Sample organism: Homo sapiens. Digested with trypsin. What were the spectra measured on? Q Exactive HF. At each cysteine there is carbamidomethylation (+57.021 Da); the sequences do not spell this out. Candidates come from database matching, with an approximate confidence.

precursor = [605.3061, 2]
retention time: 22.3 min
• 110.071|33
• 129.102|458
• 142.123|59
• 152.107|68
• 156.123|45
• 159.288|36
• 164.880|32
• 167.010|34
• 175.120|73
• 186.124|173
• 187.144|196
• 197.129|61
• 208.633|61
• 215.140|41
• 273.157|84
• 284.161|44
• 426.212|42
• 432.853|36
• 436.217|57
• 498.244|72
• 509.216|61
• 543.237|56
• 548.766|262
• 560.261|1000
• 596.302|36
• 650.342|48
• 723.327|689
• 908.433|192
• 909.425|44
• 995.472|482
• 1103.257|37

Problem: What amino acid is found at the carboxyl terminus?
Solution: R (arginine).

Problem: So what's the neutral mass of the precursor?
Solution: Evaluating 2 × (m/z − 1.00728) gives 1208.598 Da.

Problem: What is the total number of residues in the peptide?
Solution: Number of residues: 10.

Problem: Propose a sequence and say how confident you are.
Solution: LTSGKYPQCR
Confidence: 99%

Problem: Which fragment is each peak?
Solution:
175.12	y(1)
186.12	internal-GK
187.14	a(2)
197.13	b(2)-H2O
215.14	b(2)
273.16	internal-SGK
284.16	b(3)-H2O
426.21	y(6)(2+)
436.22	internal-SGKY
498.24	y(8)(2+)
543.24	y(4)-NH3
548.77	y(9)(2+)
560.26	y(4)
596.30	prec-H2O(2+)
650.34	b(6)
723.33	y(5)
908.43	y(7)
995.47	y(8)